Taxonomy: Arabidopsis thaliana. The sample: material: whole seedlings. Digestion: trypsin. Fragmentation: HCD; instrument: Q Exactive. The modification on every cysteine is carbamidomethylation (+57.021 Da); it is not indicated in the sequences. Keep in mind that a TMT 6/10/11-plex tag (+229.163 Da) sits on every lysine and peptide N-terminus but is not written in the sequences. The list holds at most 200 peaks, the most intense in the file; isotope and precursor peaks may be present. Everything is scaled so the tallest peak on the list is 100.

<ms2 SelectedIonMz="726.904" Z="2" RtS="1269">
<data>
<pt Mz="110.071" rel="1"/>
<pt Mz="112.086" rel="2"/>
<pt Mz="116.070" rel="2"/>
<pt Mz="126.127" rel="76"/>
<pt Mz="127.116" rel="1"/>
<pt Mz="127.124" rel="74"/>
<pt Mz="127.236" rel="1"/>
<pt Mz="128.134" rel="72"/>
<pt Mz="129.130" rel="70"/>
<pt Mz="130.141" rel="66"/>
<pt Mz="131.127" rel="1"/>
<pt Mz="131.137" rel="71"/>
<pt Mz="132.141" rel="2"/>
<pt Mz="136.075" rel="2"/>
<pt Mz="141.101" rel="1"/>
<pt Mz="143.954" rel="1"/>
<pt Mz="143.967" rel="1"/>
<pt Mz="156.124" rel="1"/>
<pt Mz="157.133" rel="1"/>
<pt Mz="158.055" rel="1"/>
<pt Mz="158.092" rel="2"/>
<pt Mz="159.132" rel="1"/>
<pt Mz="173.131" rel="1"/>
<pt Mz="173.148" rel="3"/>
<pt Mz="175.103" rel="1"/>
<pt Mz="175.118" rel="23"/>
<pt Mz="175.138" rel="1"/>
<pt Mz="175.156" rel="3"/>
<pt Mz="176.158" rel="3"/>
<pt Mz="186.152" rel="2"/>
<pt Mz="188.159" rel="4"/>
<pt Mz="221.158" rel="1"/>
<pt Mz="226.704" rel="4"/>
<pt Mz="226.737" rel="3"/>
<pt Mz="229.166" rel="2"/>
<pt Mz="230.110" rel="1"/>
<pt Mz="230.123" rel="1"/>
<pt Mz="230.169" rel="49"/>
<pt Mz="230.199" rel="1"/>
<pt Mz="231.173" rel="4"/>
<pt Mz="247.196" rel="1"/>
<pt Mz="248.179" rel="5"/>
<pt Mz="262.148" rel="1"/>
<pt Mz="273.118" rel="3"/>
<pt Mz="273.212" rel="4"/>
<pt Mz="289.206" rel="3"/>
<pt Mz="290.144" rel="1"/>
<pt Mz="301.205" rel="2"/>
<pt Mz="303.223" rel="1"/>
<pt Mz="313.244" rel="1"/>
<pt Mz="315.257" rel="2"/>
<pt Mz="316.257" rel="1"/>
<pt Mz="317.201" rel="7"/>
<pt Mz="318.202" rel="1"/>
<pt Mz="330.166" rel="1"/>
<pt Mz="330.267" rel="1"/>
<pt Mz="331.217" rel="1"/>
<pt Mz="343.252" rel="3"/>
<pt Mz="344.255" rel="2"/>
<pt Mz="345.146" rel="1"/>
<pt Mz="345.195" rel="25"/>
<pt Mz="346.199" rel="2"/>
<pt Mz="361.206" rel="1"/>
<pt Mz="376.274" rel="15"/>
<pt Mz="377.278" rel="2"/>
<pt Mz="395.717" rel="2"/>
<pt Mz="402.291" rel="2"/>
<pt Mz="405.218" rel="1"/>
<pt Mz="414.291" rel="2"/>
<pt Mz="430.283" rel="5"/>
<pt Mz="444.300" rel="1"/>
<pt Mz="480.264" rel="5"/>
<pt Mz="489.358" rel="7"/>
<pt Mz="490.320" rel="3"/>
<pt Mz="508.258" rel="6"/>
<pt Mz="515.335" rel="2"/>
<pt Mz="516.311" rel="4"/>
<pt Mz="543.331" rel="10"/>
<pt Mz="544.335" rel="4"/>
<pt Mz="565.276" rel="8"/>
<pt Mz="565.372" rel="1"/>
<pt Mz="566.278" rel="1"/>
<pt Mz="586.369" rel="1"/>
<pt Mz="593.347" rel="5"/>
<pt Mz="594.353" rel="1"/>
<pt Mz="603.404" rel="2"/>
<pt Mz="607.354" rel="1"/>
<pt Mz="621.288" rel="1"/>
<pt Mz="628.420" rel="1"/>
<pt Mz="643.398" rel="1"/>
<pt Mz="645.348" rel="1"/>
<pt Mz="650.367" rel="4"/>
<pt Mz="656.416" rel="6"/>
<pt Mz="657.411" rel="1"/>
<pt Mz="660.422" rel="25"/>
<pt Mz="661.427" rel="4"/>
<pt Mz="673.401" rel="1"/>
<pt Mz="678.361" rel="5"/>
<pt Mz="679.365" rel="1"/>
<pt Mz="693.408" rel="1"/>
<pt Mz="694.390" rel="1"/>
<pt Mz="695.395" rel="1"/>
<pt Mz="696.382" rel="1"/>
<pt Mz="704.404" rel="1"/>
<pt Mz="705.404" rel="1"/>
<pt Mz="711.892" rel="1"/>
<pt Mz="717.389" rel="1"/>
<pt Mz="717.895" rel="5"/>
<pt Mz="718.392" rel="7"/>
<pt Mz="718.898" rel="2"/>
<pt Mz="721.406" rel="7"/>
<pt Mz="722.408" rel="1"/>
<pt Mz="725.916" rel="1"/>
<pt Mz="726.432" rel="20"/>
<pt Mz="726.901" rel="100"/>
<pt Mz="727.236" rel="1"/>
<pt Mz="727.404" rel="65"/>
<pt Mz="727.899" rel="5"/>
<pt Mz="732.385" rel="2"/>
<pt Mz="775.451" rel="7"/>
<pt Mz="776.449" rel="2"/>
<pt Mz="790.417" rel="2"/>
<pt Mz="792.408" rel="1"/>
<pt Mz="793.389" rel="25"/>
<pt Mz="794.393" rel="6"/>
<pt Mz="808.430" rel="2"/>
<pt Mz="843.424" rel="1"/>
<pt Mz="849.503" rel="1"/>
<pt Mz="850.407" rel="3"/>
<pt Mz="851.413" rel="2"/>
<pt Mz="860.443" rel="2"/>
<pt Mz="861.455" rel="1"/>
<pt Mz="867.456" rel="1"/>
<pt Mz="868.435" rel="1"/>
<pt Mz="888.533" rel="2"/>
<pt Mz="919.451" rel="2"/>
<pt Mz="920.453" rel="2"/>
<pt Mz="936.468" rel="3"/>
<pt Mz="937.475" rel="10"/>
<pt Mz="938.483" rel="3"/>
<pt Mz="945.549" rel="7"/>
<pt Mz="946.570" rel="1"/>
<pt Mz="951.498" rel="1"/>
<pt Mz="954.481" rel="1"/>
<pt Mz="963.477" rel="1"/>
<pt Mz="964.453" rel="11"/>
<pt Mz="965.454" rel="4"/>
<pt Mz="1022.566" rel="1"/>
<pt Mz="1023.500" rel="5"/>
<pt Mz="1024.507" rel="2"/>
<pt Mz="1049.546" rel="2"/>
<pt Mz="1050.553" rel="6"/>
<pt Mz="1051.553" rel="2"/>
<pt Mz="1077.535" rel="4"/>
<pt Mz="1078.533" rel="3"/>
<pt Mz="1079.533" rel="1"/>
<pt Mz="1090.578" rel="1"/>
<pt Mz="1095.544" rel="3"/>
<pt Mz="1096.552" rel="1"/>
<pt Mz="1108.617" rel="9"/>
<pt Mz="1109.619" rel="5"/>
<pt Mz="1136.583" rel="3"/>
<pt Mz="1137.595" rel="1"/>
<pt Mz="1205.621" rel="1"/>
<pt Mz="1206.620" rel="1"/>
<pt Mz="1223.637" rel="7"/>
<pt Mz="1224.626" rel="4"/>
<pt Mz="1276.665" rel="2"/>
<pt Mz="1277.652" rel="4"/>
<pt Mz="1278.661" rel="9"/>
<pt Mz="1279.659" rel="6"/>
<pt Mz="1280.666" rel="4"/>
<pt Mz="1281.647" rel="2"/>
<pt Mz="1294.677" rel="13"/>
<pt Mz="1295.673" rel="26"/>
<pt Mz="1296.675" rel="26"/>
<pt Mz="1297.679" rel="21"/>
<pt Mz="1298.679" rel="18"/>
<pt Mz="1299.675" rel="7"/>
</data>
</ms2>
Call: DYGLDGNLK, 0.99
Mods: only the fixed ones; Molecular formula: C59[13C]8H107N13[15N]2O20; Calculated monoisotopic mass: 1451.8026 Da; Backbone bonds with an ion: 8 of 8; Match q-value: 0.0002; Neutral mass: 1451.793 Da
Explained peaks: y1 +K at 376.274, y2 +L at 489.358, y3 +N at 603.404, y4 +G at 660.422, y5 +D at 775.451, y6 +L at 888.533, y7 +G at 945.549, y8 +Y at 1108.617, b1 +D at 345.195, b2 +Y at 508.258, b3 +G at 565.276, b4 +L at 678.361, b5 +D at 793.389, b6 +G at 850.407, b7 +N at 964.453, b8 +L at 1077.535, y3-NH3 at 586.369, y4-NH3 at 643.398, a1 at 317.201, a2 at 480.264, a4 at 650.367, a7 at 936.468, a8 at 1049.546, precursor-H2O++ at 717.895, precursor-NH3++ at 718.392, precursor++ at 726.901, Y immonium at 136.075, intact tag at 230.169, tag reporter at 126.127, tag reporter at 127.124, tag reporter at 128.134, tag reporter at 129.130, tag reporter at 130.141, tag reporter at 131.137, tag reporter M+1 at 132.141, intact tag M+1 at 231.173, a1 M+1 at 318.202, b1 M+1 at 346.199, y1 M+1 at 377.278, b3 M+1 at 566.278, y4 M+1 at 661.427, b4 M+1 at 679.365, precursor-NH3++ M+1 at 718.898, precursor++ M+1 at 727.404, precursor++ M+2 at 727.899, y5 M+1 at 776.449, b5 M+1 at 794.393, b6 M+1 at 851.413, b7 M+1 at 965.454, b8 M+1 at 1078.533, b8 M+2 at 1079.533, y8 M+1 at 1109.619